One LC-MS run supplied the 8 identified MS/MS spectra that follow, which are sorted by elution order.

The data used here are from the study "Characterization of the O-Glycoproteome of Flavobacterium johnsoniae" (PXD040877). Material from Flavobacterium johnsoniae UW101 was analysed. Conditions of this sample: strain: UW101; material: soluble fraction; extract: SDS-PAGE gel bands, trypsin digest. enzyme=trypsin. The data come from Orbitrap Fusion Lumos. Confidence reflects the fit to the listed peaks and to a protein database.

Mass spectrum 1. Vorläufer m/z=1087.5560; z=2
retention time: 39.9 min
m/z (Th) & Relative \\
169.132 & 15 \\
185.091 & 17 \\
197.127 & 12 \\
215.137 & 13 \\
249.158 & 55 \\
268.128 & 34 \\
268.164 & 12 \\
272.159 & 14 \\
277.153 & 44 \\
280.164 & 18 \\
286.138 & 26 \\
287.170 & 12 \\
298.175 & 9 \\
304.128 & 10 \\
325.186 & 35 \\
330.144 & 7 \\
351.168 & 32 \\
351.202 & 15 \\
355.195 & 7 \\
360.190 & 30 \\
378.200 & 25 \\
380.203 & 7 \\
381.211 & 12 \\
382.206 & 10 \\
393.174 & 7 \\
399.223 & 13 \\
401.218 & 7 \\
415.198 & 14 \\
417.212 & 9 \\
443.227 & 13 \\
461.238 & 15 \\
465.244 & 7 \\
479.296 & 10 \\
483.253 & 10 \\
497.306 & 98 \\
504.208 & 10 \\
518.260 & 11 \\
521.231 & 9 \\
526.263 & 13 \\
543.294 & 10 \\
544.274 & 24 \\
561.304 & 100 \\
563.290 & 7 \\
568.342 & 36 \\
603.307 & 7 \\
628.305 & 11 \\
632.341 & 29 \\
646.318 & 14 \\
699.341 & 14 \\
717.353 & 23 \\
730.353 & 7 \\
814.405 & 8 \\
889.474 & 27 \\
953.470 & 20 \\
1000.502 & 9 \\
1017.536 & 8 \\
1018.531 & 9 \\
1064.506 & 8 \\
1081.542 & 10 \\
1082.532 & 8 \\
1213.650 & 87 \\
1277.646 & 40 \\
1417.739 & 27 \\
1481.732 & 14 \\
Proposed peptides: {"YITTTIGFPVQGTYAPIGM[Oxidation]K": "fairly confident"}
Identified fragments:
a2: 249.16
internal PIG: 268.16
internal TIG: 272.16
b2: 277.15
y3-CH4SO: 287.17
internal PVQ: 325.19
y3: 351.17
b3-H2O: 360.19
b3: 378.20
internal PVQG: 382.21
internal GTYA: 393.17
internal GFPV: 401.22
internal PIGM[Oxidation]: 415.20
b4-H2O: 461.24
internal PVQGT: 483.25
y5-CH4SO: 497.31
y5-NH3: 544.27
y5: 561.30
y6-CH4SO: 568.34
y6: 632.34
internal PVQGTY: 646.32
y9-CH4SO: 889.47
y9: 953.47
y10-CH4SO: 1017.54
y10-CH4SO iso1: 1018.53
y10-NH3: 1064.51
y12-CH4SO: 1213.65
y12: 1277.65
y14-CH4SO: 1417.74
y14: 1481.73

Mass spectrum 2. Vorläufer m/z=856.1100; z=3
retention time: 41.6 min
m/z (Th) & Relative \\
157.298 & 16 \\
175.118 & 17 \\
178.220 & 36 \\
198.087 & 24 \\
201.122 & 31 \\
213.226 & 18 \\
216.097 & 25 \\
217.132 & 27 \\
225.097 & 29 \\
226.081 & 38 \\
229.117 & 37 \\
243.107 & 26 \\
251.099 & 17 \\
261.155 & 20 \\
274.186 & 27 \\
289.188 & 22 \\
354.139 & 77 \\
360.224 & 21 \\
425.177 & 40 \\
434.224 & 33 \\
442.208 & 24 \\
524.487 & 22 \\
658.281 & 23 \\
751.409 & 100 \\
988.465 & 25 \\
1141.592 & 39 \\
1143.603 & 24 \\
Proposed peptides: {"QNQALNTEVGSGLIDFKPFFAAAK": "fairly confident"}
Identified fragments:
internal NT-H2O: 198.09
y2-NH3: 201.12
internal NT: 216.10
b2-H2O: 225.10
b2-NH3: 226.08
internal EV: 229.12
b2: 243.11
y3: 289.19
b3-NH3: 354.14
y4: 360.22
b4-NH3: 425.18
b4: 442.21
y7: 751.41
y10: 1141.59

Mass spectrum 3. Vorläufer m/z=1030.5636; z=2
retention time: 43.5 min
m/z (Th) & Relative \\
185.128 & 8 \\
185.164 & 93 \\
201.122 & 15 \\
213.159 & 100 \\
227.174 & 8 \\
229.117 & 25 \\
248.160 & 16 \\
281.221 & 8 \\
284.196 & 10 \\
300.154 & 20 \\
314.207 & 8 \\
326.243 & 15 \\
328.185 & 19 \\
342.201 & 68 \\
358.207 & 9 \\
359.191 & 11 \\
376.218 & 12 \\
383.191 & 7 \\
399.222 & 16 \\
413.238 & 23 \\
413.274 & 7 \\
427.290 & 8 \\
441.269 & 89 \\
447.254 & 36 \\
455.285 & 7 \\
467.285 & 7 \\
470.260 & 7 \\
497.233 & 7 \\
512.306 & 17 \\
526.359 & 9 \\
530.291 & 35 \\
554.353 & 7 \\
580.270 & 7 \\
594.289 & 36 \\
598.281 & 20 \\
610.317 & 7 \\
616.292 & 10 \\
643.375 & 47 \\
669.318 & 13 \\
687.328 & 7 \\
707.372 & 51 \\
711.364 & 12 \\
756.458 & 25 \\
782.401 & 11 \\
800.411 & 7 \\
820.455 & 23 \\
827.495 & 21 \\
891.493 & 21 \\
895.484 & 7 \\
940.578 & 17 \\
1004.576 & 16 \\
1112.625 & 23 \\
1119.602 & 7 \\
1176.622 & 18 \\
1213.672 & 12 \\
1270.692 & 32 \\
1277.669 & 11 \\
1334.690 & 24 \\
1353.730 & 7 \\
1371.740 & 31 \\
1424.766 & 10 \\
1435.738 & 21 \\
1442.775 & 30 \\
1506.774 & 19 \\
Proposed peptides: {"VILDIATGTGDLAILM[Oxidation]AQTK": "confident"}
Identified fragments:
internal IA: 185.13
a2: 185.16
internal LD-CO: 201.12
b2: 213.16
internal IL: 227.17
internal LD: 229.12
y2: 248.16
internal DIA: 300.15
b3: 326.24
internal ILD: 342.20
y3-H2O: 358.21
y3-NH3: 359.19
y3: 376.22
internal LDIA: 413.24
a4: 413.27
b4: 441.27
y4: 447.25
internal ILDI: 455.29
a5: 526.36
y5-CH4SO: 530.29
b5: 554.35
y5: 594.29
y6-CH4SO: 643.38
y6: 707.37
y7-CH4SO: 756.46
y7: 820.46
y8-CH4SO: 827.50
y8: 891.49
y9-CH4SO: 940.58
y9: 1004.58
y11-CH4SO: 1112.63
y10: 1119.60
y11: 1176.62
y12-CH4SO: 1213.67
y13-CH4SO: 1270.69
y12: 1277.67
y13: 1334.69
y14-CH4SO: 1371.74
y14: 1435.74
y15-CH4SO: 1442.78
y15: 1506.77

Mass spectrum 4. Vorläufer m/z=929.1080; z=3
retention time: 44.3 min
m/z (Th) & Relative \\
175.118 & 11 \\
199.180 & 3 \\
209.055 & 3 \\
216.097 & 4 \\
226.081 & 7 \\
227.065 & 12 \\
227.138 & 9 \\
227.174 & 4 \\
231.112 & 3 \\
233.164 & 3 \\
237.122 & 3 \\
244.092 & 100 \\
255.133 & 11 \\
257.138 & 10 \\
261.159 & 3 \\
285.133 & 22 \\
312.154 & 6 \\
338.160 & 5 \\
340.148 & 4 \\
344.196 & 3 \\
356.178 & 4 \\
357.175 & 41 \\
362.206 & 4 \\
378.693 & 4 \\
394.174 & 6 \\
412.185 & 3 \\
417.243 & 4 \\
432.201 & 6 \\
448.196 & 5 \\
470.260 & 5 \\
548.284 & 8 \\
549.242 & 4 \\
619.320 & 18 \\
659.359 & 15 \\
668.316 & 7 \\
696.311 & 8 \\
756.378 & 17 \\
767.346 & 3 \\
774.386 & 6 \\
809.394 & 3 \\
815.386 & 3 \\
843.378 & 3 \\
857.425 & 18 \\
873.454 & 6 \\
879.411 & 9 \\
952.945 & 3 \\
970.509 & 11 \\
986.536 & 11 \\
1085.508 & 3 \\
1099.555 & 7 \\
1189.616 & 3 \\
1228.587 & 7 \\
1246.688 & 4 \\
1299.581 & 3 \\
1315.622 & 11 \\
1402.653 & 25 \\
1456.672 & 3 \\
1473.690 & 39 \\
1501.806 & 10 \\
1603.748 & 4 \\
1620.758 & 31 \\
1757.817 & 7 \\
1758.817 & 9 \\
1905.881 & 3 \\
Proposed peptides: {"DQLLFTYFHFASSEELTHAMLER": "confident"}
Identified fragments:
y1: 175.12
internal LL-CO: 199.18
a2: 216.10
b2-H2O: 226.08
b2-NH3: 227.07
internal LL: 227.17
internal LF-CO: 233.16
b2: 244.09
internal FH-CO: 257.14
internal LF: 261.16
internal FH: 285.13
b3-NH3: 340.15
internal LFT-H2O: 344.20
b3: 357.18
internal LFT: 362.21
y6 2+: 378.69
internal FTY-H2O: 394.17
internal FTY: 412.19
y3: 417.24
internal FHF: 432.20
internal YFH: 448.20
b4: 470.26
y4: 548.28
internal TYFH: 549.24
y5: 619.32
y6: 756.38
y7: 857.43
y15 2+: 879.41
y16 2+: 952.95
y8: 970.51
y9: 1099.56
y10: 1228.59
y11: 1315.62
y12: 1402.65
y13-NH3: 1456.67
y13: 1473.69
y14: 1620.76
y15: 1757.82
y15 iso1: 1758.82

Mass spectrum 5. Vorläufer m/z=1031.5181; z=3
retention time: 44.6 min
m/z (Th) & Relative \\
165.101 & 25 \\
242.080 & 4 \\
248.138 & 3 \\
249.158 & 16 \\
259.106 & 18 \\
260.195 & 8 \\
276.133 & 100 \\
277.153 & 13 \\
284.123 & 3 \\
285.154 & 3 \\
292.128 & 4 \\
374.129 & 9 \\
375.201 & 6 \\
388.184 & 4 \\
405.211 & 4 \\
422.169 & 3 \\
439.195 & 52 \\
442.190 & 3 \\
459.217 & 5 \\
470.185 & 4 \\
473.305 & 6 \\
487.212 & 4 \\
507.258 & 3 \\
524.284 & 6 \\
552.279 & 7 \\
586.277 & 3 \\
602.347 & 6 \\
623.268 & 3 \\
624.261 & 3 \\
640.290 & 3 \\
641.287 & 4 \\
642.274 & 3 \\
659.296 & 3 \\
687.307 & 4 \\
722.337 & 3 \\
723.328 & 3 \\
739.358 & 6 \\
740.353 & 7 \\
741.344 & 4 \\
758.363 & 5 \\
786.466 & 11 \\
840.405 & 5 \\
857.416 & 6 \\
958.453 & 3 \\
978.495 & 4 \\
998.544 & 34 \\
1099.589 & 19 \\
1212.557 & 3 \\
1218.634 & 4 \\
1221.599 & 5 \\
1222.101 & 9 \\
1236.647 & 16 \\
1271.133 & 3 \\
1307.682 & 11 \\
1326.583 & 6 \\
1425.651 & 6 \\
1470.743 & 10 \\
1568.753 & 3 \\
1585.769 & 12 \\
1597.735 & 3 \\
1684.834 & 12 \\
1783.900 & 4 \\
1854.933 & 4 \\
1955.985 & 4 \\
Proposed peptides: {"FQYIVSDNGITAVVDYAHTPDALENVLK": "confident"}
Identified fragments:
a2: 248.14
internal YI-CO: 249.16
b2-NH3: 259.11
y2: 260.20
b2: 276.13
internal YI: 277.15
internal PDA: 284.12
internal NGI: 285.15
internal QY: 292.13
internal SDNG: 374.13
internal QYI: 405.21
b3-NH3: 422.17
b3: 439.20
y4: 473.31
a4: 524.28
b4: 552.28
y5: 602.35
internal PDALEN: 640.29
y7: 786.47
y18 2+: 978.50
y9: 998.54
y10: 1099.59
y11-H2O: 1218.63
y23 2+: 1221.60
y23 2+ iso1: 1222.10
y11: 1236.65
y24 2+: 1271.13
y12: 1307.68
y13: 1470.74
y14-NH3: 1568.75
y14: 1585.77
y15: 1684.83
y16: 1783.90
y17: 1854.93
y18: 1955.99

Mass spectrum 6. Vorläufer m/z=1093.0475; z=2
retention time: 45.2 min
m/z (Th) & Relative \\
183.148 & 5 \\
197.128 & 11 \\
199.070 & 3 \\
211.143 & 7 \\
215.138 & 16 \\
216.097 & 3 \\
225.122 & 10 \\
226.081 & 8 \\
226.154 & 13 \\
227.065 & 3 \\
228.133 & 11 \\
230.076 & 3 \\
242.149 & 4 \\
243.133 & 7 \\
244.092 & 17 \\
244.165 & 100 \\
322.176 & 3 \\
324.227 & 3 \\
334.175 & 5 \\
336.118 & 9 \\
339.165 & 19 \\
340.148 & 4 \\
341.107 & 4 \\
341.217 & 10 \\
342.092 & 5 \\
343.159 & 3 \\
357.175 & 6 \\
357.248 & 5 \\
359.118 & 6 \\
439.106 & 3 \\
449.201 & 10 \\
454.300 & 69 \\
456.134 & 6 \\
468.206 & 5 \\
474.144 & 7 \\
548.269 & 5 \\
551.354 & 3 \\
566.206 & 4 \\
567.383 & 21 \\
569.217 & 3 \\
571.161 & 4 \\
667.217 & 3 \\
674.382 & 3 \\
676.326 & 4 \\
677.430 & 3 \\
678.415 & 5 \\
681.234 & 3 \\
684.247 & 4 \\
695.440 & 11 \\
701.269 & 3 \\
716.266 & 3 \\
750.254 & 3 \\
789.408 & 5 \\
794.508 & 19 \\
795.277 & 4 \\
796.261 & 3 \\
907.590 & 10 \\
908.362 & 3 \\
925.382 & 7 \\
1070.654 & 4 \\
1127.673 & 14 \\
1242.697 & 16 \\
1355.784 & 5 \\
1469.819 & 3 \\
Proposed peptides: {"ELNEDDNLDGYIVQLPLPK": "confident"}
Identified fragments:
internal LP-CO: 183.15
internal LP: 211.14
a2: 215.14
internal NE-CO: 216.10
b2-H2O: 225.12
internal NE-H2O: 226.08
y2-H2O: 226.15
internal LN: 228.13
internal DN: 230.08
internal QL: 242.15
b2: 243.13
internal NE: 244.09
y2: 244.17
internal LPL: 324.23
internal GYI: 334.18
internal DGY: 336.12
b3-H2O: 339.17
b3-NH3: 340.15
internal NED-H2O: 341.11
internal IVQ: 341.22
internal DNL: 343.16
b3: 357.18
y3: 357.25
internal NED: 359.12
internal LDGY: 449.20
y4: 454.30
b4-H2O: 468.21
internal NEDD: 474.14
y5: 567.38
y6-NH3: 678.42
y6: 695.44
b6: 716.27
y7: 794.51
y8: 907.59
b8-H2O: 925.38
y9: 1070.65
y10: 1127.67
y11: 1242.70
y12: 1355.78
y13: 1469.82

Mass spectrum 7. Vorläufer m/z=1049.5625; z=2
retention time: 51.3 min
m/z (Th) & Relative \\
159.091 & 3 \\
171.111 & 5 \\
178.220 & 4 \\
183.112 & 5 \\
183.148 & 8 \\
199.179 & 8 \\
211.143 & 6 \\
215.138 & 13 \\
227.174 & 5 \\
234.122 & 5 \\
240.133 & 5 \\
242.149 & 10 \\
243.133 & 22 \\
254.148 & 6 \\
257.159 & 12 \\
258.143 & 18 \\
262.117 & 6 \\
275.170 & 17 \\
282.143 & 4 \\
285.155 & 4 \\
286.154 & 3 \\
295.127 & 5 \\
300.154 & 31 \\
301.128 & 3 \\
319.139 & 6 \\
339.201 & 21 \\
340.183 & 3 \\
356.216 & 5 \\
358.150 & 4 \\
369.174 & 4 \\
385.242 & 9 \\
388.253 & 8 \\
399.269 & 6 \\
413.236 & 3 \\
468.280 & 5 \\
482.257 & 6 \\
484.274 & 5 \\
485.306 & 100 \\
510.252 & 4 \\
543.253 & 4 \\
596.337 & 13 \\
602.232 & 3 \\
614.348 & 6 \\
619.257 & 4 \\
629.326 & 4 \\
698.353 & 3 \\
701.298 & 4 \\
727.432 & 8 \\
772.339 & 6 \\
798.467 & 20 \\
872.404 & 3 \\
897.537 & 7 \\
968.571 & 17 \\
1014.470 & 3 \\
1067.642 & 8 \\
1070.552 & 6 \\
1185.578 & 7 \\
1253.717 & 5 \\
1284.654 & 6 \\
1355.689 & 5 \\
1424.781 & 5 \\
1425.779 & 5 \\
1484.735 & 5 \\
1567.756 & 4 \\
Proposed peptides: {"LEGINFGNWVAVALEPLQK": "confident"}
Identified fragments:
immonium W: 159.09
internal GI: 171.11
internal PL-CO: 183.15
internal PL: 211.14
a2: 215.14
internal NF-CO: 234.12
internal LQ: 242.15
b2: 243.13
y2-H2O: 257.16
y2-NH3: 258.14
internal NF: 262.12
y2: 275.17
b3-H2O: 282.14
internal GIN: 285.16
internal WV: 286.15
b3: 300.15
internal NW: 301.13
internal NFG: 319.14
internal PLQ: 339.20
internal LEP: 340.18
internal GNW: 358.15
a4: 385.24
y3: 388.25
b4: 413.24
y4-NH3: 468.28
y4: 485.31
b5-NH3: 510.25
y5-H2O: 596.34
y5: 614.35
y6: 727.43
y7: 798.47
y8: 897.54
y9: 968.57
b9-NH3: 1014.47
y10: 1067.64
y11: 1253.72
y13: 1424.78
y13 iso1: 1425.78

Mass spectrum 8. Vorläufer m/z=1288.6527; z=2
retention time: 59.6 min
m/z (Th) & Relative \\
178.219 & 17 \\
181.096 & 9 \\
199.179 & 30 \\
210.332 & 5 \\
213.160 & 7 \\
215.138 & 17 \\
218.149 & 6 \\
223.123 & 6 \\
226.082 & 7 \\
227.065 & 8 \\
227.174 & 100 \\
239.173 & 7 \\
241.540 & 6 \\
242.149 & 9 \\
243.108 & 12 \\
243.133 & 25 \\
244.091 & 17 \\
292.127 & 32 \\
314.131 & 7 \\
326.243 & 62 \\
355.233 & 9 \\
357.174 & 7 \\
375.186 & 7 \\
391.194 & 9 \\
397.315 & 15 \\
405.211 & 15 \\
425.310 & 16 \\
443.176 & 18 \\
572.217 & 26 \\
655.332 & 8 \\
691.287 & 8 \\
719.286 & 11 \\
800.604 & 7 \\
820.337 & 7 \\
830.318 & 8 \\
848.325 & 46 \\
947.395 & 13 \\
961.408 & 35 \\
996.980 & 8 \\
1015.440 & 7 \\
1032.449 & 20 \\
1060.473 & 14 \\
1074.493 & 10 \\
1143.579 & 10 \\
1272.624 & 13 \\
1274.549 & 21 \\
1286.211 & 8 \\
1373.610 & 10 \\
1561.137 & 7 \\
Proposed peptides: {"ILVVPTDEEFEIANQVYQLLEN": "fairly confident"}
Identified fragments:
a2: 199.18
b2: 227.17
y2-H2O: 244.09
internal PTD: 314.13
b3: 326.24
internal QLL: 355.23
y3-H2O: 357.17
y3: 375.19
internal QVY: 391.19
a4: 397.32
internal YQL: 405.21
b4: 425.31
internal PTDE: 443.18
internal PTDEE: 572.22
internal PTDEEF: 719.29
b10: 1143.58
b11: 1272.62